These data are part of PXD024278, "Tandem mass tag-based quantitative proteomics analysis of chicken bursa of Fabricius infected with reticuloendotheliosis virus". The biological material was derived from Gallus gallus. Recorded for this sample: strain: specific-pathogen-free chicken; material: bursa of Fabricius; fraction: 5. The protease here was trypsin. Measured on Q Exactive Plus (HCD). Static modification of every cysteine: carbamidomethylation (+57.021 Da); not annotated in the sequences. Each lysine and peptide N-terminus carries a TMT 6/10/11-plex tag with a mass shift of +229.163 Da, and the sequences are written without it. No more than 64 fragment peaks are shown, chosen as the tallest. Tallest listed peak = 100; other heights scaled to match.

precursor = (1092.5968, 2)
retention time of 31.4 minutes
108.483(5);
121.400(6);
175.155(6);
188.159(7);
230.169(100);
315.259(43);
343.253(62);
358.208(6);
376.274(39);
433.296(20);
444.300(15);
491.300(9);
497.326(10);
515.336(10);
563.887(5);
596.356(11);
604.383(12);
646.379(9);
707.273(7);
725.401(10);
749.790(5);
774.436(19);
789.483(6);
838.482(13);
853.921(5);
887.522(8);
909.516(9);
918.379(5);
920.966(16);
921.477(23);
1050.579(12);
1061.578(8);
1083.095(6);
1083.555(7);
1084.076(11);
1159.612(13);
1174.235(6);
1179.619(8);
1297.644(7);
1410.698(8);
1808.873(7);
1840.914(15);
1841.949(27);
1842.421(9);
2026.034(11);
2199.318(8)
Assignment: ITAMQLYECQLIDK (prob. 99%)
Modified residues: only the fixed ones | Theoretical neutral mass: 2183.1736 Da | Precursor error: +2.5 ppm | Backbone bonds with an ion: 11 of 13 | Species: Gallus gallus | Order not shown by the fragments: C9-L11
Marked peaks:
230.17,tag ion
315.26,a1
343.25,b1
376.27,y1
444.30,b2
491.30,y2
497.33,b3-H2O
515.34,b3
604.38,y3
646.38,b4
774.44,b5
887.52,b6
921.48,y13(2+)
1050.58,b7
1084.08,prec-NH3(2+)
1179.62,b8
1297.64,y8
1841.95,y13